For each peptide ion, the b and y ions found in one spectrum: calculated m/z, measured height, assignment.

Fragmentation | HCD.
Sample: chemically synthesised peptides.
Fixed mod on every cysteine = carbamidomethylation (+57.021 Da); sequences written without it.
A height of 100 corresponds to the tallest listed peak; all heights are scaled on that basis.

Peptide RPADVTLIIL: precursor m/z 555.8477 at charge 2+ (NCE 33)
132.102 6 y1
245.186 28 y2
320.674 2 b6++
377.216 5 b7++
433.758 4 b8++
440.225 5 b4
539.294 2 b5
640.341 20 b6
753.425 91 b7
866.509 100 b8
979.594 9 b9

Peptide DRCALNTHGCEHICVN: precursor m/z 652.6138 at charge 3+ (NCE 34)
133.061 45 y1
232.129 8 y2
252.105 2 b4++
272.135 6 b2
365.669 2 b6++
392.160 13 y3
416.193 4 b7++
432.166 3 b3
484.722 12 b8++
503.203 12 b4
505.244 2 y4
513.233 19 b9++
593.248 18 b10++
616.287 14 b5
642.303 2 y5
657.769 55 b11++
726.299 100 b12++
730.330 17 b6
782.841 13 b13++
831.378 17 b7
862.856 4 b14++
968.437 5 b8
988.398 3 y8
1025.458 2 b9

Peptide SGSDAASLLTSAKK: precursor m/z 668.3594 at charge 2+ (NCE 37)
145.061 46 b2
147.113 13 y1
232.093 24 b3
275.208 27 y2
346.245 17 y3
347.120 28 b4
418.157 19 b5
424.266 1 y8++
433.277 36 y4
459.785 3 y9++
489.194 8 b6
534.325 51 y5
552.817 3 y11++
576.226 3 b7
596.333 4 y12++
624.843 2 y13++
647.409 50 y6
689.310 2 b8
760.493 32 y7
847.525 100 y8
918.562 86 y9
989.599 34 y10
1104.626 18 y11
1191.658 6 y12

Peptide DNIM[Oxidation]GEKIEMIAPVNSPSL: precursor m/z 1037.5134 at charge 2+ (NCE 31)
219.134 9 y2
230.077 7 b2
316.187 100 y3
343.161 6 b3
403.219 20 y4
490.197 5 b4
517.262 8 y5
547.218 2 b5
589.265 2 b10++
676.261 9 b6
681.326 2 b12++
713.383 63 y7
729.852 1 b13++
784.420 39 y8
804.356 3 b7
866.436 1 y16++
879.924 4 b16++
917.440 10 b8
1028.544 12 y10
1046.482 8 b9
1177.523 9 b10
1290.607 12 b11
1361.644 17 b12

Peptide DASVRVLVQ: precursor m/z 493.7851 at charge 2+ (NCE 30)
147.076 100 y1
187.071 24 b2
246.145 34 y2
274.103 5 b3
314.674 6 b6++
371.216 4 b7++
420.751 4 b8++
529.273 10 b5
614.398 15 y5
628.341 15 b6
713.467 16 y6
741.425 60 b7
800.499 47 y7
840.494 84 b8

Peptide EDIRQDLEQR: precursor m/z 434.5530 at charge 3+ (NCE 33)
175.119 32 y1
245.077 3 b2
273.156 2 y4++
303.178 95 y2
432.220 100 y3
472.749 37 y7++
529.291 39 y8++
545.304 34 y4
586.805 19 y9++
642.321 7 b5
660.331 13 y5
757.348 7 b6
788.390 7 y6
870.432 2 b7

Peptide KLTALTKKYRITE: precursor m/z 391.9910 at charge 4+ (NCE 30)
148.060 100 y1
207.639 9 b4++
242.186 30 b2
249.108 17 y2
343.234 26 b3
401.924 13 b10+++
405.229 9 y6++
414.271 57 b4
441.926 9 y11+++
442.800 9 b8++
469.277 43 y7++
473.301 17 b12+++
518.293 13 y4
519.801 78 y8++
524.332 13 b9++
576.343 35 y9++
611.861 48 y10++
662.385 57 y11++
681.357 70 y5
809.452 78 y6
937.547 9 y7

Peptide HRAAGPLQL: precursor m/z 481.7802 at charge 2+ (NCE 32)
132.102 11 y1
247.135 10 b5++
260.160 10 y2
294.167 8 b2
295.662 72 b6++
352.204 46 b7++
365.204 3 b3
416.233 40 b8++
436.242 9 b4
493.263 67 b5
527.319 1 y5
590.316 7 b6
703.400 100 b7
825.494 5 y8
831.458 14 b8